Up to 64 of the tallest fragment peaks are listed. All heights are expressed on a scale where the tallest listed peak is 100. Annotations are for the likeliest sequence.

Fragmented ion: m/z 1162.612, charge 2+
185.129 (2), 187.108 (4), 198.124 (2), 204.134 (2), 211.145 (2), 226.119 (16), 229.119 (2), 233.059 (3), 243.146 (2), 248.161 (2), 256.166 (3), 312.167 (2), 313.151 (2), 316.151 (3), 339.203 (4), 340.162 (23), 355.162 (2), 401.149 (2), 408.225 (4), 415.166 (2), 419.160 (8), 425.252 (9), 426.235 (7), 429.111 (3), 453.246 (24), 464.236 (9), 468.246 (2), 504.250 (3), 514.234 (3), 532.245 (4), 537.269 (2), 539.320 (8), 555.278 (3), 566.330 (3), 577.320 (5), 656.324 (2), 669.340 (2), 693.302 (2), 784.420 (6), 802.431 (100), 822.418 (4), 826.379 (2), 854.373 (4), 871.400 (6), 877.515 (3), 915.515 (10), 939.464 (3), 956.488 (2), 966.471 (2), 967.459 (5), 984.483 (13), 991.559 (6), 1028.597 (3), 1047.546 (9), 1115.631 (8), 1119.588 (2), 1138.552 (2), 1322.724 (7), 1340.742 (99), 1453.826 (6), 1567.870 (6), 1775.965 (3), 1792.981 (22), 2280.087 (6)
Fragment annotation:
187.108: b2
198.124: internal PQ-28
211.145: internal LP
226.119: internal PQ
229.119: internal VE
233.059: internal EC
248.161: y2
313.151: internal PQS
316.151: b3
339.203: internal LPQ
340.162: internal PQN
401.149: b4-18
419.160: b4
426.235: internal IPQS
453.246: internal LPQN
464.236: y4
504.250: a5
514.234: b5-18
532.245: b5
539.320: internal PQSLI
555.278: internal PQISE
577.320: y5
656.324: internal PQISET
784.420: y7-18
802.431: y7
854.373: b8-17
871.400: b8
915.515: y8
956.488: a9
966.471: b9-18
967.459: b9-17
984.483: b9
1028.597: y9
1115.631: y10
1322.724: y12-18
1340.742: y12
1453.826: y13
1567.870: y14
1775.965: y16-17
1792.981: y16
Leading candidate: SVECLPQNIPQSLIPQISETK (99%)
Modified residues: none; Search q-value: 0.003; Observed mass: 2323.209 Da

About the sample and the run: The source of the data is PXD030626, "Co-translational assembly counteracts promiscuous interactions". The material is from Saccharomyces cerevisiae. Strep-Tactin affinity pull-down eluates reduced (TCEP), alkylated (IAA), S-trap tryptic digestion, OASIS desalting; nano-LC C18 (50 cm) 90 min gradient, data-dependent HCD on Orbitrap Fusion Lumos. Conditions of this sample: material: affinity pull-down eluate. The proteins were cleaved with trypsin. Tandem mass spectra were obtained on Orbitrap Fusion Lumos. Where isotope peaks gave a fragment's charge, it was converted to its singly charged m/z.